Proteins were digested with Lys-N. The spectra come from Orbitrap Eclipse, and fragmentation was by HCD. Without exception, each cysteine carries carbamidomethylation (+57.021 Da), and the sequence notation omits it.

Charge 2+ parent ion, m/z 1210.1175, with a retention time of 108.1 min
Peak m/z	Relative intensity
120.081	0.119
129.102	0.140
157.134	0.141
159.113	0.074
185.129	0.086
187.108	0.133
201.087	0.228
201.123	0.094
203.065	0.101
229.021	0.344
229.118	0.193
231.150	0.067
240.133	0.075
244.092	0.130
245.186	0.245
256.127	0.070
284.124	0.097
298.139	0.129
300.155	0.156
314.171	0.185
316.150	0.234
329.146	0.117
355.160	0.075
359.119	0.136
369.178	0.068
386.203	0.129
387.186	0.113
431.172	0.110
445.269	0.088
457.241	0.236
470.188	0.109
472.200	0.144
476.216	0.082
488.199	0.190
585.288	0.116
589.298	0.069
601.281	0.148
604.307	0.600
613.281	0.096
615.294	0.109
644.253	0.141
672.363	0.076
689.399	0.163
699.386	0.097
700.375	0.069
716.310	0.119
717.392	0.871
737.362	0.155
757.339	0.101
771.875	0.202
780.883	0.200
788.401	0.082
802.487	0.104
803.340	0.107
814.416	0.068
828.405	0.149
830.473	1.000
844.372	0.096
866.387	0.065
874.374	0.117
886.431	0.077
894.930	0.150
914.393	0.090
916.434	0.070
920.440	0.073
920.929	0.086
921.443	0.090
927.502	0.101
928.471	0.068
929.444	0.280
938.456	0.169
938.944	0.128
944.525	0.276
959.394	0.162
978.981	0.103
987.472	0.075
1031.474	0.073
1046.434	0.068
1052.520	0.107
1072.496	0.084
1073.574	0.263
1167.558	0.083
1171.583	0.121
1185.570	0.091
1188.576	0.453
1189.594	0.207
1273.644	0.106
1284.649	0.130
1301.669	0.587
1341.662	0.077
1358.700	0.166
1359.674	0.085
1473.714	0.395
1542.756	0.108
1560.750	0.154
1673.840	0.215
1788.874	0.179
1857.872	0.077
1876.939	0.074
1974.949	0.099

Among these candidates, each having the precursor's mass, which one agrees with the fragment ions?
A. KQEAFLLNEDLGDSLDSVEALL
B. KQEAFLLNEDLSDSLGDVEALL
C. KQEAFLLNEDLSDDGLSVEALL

Answer: A

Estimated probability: 99%
Peaks accounted for: 245.186 = y2 +LL, 445.269 = y4 +EA, 386.203 = b3 +KQE, 457.241 = b4 +A, 604.307 = b5 +F, 717.392 = b6 +L, 830.473 = b7 +L, 944.525 = b8 +N, 1073.574 = b9 +E, 1188.576 = b10 +D, 1301.669 = b11 +L, 1358.700 = b12 +G, 1473.714 = b13 +D, 737.362 = b13 2+, 1560.750 = b14 +S, 780.883 = b14 2+, 1673.840 = b15 +L, 1788.874 = b16 +D, 894.930 = b16 2+, 938.456 = b17 2+ +S, 1974.949 = b18 +V, 1052.520 = b19 2+ +E, 240.133 = b2-NH3, 369.178 = b3-NH3, 699.386 = b6-H2O, 700.375 = b6-NH3, 927.502 = b8-NH3, 1171.583 = b10-NH3, 1284.649 = b11-NH3, 1341.662 = b12-NH3, 1542.756 = b14-H2O, 771.875 = b14-H2O 2+, 828.405 = b15-H2O 2+, 886.431 = b16-NH3 2+, 1857.872 = b17-H2O, 929.444 = b17-H2O 2+, 978.981 = b18-H2O 2+, 689.399 = a6, 802.487 = a7, 157.134 = AL-CO internal, 159.113 = SV-CO internal, 185.129 = AL internal, 187.108 = SV internal, 201.087 = EA internal, 201.123 = SL internal, 203.065 = DS internal, 229.118 = DL internal, 244.092 = NE internal, 298.139 = DSL-H2O internal, 300.155 = VEA internal, 314.171 = EAL internal, 316.150 = DSL internal, 329.146 = QEA internal, 359.119 = NED internal, 387.186 = SVEA internal, 472.200 = LNED internal, 476.216 = QEAF internal, 120.081 = imm(F)